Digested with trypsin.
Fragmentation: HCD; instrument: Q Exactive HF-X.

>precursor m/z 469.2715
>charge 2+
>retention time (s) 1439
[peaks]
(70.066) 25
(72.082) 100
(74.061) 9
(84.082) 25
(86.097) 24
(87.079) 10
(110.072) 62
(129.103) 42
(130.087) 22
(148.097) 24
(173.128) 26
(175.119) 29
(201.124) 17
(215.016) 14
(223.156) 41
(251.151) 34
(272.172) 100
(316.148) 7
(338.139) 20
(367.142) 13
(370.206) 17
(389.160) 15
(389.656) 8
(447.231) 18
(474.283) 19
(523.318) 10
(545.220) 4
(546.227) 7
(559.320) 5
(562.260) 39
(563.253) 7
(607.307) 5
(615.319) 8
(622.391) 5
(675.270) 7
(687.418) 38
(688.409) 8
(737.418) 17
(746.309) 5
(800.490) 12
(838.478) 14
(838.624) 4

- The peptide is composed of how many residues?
  It has 8 residues.

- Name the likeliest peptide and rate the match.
  VTDVFTKK, probability 95%

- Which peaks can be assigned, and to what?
  V immonium = 72.082, T immonium = 74.061, K-17 immonium = 84.082, y1-18 = 129.103, y1-17 = 130.087, a2 = 173.128, b2 = 201.124, b3 = 316.148, y4 = 523.318, y5 = 622.391, y6 = 737.418, y7 = 838.478